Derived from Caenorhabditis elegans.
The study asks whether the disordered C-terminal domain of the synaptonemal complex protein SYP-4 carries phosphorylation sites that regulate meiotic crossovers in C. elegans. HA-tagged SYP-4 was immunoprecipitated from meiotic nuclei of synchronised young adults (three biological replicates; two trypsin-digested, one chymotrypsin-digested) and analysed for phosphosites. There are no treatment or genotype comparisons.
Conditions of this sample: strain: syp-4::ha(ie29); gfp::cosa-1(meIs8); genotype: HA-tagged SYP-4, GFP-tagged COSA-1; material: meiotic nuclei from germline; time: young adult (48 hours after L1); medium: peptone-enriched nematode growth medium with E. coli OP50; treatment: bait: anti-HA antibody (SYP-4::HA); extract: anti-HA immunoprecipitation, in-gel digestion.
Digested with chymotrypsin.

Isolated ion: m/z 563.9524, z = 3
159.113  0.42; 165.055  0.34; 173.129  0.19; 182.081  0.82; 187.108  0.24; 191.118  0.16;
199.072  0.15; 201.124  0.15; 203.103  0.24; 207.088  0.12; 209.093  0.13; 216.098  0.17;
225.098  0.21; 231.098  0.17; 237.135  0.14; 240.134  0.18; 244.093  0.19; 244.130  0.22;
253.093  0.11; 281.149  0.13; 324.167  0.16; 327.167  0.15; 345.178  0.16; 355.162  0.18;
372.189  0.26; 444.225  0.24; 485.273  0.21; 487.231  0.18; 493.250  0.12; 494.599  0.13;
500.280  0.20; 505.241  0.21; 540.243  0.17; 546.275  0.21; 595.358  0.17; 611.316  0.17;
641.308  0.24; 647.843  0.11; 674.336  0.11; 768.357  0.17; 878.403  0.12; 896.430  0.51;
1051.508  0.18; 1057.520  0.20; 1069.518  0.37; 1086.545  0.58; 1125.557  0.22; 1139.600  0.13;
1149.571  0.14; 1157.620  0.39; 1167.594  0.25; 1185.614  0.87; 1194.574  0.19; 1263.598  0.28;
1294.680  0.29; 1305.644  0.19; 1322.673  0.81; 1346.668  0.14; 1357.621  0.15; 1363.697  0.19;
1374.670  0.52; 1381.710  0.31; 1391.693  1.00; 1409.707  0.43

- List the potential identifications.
  KNEKLQESEVHSVY
Est. probability: 99%

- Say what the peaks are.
  internal SV-CO 159.113; y1+ 182.081; internal SV 187.108; internal HS-H2O 207.088; internal NE-CO 216.098; internal HS 225.098; internal VH 237.135; internal NE 244.093; y2+ 281.149; internal VHS 324.167; b3-NH3+ 355.162; b3+ 372.189; internal NEKL 485.273; y4-H2O+ 487.231; b4+ 500.280; y4+ 505.241; b5-H2O+ 595.358; b9-NH3+ 1069.518; b9+ 1086.545; a10+ 1157.620; b10-H2O+ 1167.594; b10+ 1185.614; a11+ 1294.680; b11-NH3+ 1305.644; b11+ 1322.673; a12+ 1381.710; b12-H2O+ 1391.693; b12+ 1409.707

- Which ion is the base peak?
  m/z 1391.693 is b12-H2O+: the first 12 residues (KNEKLQESEVHS), charge 1+ after loss of water.

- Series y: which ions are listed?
  y1, y2 and y4.